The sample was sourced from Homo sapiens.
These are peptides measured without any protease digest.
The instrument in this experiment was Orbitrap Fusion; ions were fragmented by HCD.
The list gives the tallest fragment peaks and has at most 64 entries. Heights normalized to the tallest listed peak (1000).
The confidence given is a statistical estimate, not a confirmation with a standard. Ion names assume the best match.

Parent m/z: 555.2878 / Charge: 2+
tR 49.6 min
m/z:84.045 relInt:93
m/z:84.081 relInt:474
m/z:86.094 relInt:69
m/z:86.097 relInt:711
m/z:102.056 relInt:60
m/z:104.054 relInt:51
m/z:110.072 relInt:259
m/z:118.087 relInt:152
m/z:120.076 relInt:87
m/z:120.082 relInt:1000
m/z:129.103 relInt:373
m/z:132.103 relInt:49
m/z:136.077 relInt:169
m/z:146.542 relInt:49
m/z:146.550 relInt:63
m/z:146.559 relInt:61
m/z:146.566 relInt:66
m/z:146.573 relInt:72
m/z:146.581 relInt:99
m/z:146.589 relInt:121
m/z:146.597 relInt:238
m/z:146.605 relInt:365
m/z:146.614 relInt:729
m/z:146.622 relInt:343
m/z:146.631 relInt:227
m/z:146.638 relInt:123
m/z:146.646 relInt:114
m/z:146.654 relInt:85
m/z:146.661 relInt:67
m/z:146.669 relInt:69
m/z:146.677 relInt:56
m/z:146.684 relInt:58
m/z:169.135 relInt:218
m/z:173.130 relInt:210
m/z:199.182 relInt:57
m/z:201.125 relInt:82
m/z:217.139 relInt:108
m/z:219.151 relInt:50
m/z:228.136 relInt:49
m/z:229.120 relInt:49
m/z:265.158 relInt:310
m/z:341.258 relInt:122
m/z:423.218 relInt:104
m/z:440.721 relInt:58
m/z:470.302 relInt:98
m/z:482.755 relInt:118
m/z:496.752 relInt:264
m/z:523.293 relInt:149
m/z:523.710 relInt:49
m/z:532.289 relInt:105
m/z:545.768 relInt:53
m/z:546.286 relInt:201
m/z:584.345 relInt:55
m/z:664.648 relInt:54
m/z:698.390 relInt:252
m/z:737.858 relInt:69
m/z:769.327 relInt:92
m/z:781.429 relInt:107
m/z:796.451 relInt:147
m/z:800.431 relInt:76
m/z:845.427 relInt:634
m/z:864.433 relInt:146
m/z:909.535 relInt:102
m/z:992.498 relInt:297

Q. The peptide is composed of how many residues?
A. 10 residues long.

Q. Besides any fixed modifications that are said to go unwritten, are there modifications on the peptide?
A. Yes, as follows: oxidation on M8.

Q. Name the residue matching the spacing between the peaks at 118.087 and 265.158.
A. Taking the difference yields 147.071, in agreement with phenylalanine (F), residue mass 147.068.

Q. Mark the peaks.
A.
m/z 120.08: imm F
m/z 86.10: imm L/I
m/z 845.43: b(8)
m/z 84.08: imm K-NH3
m/z 265.16: y(2)
m/z 992.50: b(9)
m/z 496.75: b(9)++
m/z 698.39: b(7)
m/z 546.29: precursor-H2O++
m/z 118.09: y(1)
m/z 523.29: precursor-CH4SO++
m/z 341.26: b(3)
m/z 781.43: b(8)-CH4SO
m/z 423.22: b(8)++
m/z 470.30: b(4)
m/z 84.05: imm E-H2O
m/z 769.33: y(7)
m/z 102.06: imm E
m/z 584.35: b(5)
m/z 104.05: imm M

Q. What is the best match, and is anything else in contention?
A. KLVENGGM[Oxidation]FV
P(correct): 99%
Other contenders: none in contention

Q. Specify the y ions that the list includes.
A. y1, y2 and y7.

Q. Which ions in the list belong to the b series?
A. b3, b4, b5, b7, b8 and b9.

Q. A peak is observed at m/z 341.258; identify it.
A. Ion: b(3). m/z: 341.258. Corresponds to the first 3 residues (KLV), charge 1+.

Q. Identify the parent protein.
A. Transcription elongation factor SPT5 (SUPT5H, O00267), residues 628 to 637.